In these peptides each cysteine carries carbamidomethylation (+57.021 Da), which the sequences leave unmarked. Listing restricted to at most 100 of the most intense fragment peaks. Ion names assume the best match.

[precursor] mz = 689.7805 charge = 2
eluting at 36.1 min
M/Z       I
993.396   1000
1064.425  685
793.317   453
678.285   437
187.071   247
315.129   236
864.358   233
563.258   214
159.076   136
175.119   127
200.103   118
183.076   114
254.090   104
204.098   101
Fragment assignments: y1 175.12; y4 563.26; y5 678.29; y6 793.32; y7 864.36; y8 993.40; y9 1064.43; b2 187.07; b3 315.13; a2 159.08; int(QA) 200.10
Call: GEQAEADDEQMR (confidence 0.99)
Modified residues: none
Elemental formula: C52H83N17O25S
Precursor mass error: -0.2 ppm
Intensity explained: 92%
Bonds covered: 8 of 11
Observed mass: 1377.546 Da
Residues whose order the peaks leave open: G1-E2, E9-M11

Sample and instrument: Experimental condition: organism: Trichodesmium; material: colonies of mixed morphology; setting: open ocean surface, subtropical Atlantic; extract: SDS protein extract, tryptic digest. The sample was digested using trypsin. Note that the instrument was Q Exactive HF.